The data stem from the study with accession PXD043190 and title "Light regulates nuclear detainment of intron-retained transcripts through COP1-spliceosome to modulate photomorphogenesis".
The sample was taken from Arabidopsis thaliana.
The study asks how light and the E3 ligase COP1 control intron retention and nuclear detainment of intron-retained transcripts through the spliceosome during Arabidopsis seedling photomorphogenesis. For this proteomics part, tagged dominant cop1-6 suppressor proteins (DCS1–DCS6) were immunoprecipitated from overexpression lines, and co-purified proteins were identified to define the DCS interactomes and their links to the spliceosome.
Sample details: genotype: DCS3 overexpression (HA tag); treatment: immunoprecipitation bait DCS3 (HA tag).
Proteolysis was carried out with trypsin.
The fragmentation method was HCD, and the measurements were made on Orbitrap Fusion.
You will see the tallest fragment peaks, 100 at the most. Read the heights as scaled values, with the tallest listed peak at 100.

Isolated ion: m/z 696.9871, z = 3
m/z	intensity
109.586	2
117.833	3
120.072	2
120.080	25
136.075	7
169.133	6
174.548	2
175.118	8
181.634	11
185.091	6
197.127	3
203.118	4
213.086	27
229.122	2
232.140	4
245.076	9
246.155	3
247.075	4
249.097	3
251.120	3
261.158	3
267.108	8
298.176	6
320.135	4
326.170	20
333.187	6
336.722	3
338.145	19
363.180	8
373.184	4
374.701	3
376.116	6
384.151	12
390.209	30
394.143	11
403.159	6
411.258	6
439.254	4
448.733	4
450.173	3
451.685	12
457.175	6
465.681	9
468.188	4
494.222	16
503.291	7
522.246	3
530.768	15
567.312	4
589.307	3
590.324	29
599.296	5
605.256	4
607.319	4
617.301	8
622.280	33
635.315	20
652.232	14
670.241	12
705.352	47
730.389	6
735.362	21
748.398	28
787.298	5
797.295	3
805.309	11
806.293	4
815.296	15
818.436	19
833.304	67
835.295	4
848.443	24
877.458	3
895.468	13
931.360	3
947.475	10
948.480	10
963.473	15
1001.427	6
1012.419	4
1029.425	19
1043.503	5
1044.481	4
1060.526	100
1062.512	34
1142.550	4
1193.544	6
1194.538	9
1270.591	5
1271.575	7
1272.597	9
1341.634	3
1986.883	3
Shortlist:
1. ENSHSDYPVPDLLQMMGR (99%)
PTMs: none
Chemical formula: C88H137N25O30S2
Intensity explained: 47%
Bonds covered: 12 of 17
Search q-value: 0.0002
Measured neutral mass: 2087.939 Da
Peak identities:
y9 1060.526
b7 833.304
y5 622.280
PD internal 213.086
y7 848.443
y6 735.362
PDL internal 326.170
b9 1029.425
y4 494.222
y8 963.473
y9++ 530.768
b7-H2O 815.296
b6-H2O 652.232
b6 670.241
a7 805.309
b8++ 465.681
y1 175.118
y3 363.180
imm Y 136.075
a9 1001.427
PD-CO internal 185.091
PV-CO internal 169.133
y9-NH3 1043.503
PDLL internal 439.254
y5-NH3 605.256
PDLLQ internal 567.312
y2 232.140
PV internal 197.127
b4-H2O 450.173
Apparently also in the isolation window: EHAPSIIFMDEIDSIGSAR [z=3] - y2 246.155, b2 267.108, y3 333.187, b3 338.145, y4 390.209, y5 503.291, y6 590.324, b6 635.315, y7 705.352, b7 748.398, y8 818.436, b8 895.468, y9 947.475, y11 1193.544